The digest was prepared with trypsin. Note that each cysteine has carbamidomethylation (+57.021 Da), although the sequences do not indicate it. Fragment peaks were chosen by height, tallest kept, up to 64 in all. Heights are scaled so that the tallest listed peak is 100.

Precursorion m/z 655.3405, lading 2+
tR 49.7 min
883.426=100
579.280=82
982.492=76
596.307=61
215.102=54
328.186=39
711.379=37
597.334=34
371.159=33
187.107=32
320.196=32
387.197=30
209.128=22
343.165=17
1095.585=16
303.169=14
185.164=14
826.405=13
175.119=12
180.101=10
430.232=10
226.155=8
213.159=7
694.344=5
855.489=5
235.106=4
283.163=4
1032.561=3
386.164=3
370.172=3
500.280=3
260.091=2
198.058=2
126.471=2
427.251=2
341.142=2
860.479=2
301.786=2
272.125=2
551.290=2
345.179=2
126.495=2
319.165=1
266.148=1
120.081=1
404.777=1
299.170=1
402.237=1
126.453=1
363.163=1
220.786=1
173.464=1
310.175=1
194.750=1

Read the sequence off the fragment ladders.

With a charge of 2+, the precursor at m/z 655.3405 amounts to 1308.666 Da as a neutral molecule.

For the y series, read from the C-terminus and start from water plus a proton (19.018):
y1 175.119: +156.101 = R
y3 387.197: +212.078 = a gap that may be D + P (this step gives no order)
y4 500.280: +113.083 = L/I
y5 597.334: +97.054 = P
y6 711.379: +114.045 = N
y7 826.405: +115.026 = D
y8 883.426: +57.021 = G
y9 982.492: +99.066 = V
y10 1095.585: +113.093 = L/I
From the last y ion to the intact peptide (MH+): 214.09 = a gap that may be D + V (this step gives no order)

Take a proton (1.007) as the start and read the b series from the N-terminus:
b2 215.102: +214.095 = a gap that may be D + V (this step gives no order)
b3 328.186: +113.084 = L/I
b4 427.251: +99.065 = V

These steps get as far as [214.095]LVGDNPL[212.078]R, leaving the gaps open. L stands for leucine or isoleucine, which have the same mass.

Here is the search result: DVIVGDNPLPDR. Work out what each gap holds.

214.095 Da is DV, whose residues add up to 214.095.
212.078 Da is PD, whose residues add up to 212.080.
Its calculated mass is 1308.667 Da, and the precursor gives 1308.666.

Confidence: very strong, 99%
Fragment ions: y1 175.119, internal-VI-CO 185.164, a2 187.107, internal-VI 213.159, b2 215.102, internal-VGD 272.125, b3-H2O 310.175, b3 328.186, y3-NH3 370.172, internal-VGDN 386.164, y3 387.197, b4 427.251, y4 500.280, y5 597.334, y6-NH3 694.344, y6 711.379, y7 826.405, y8 883.426, y9 982.492, y10 1095.585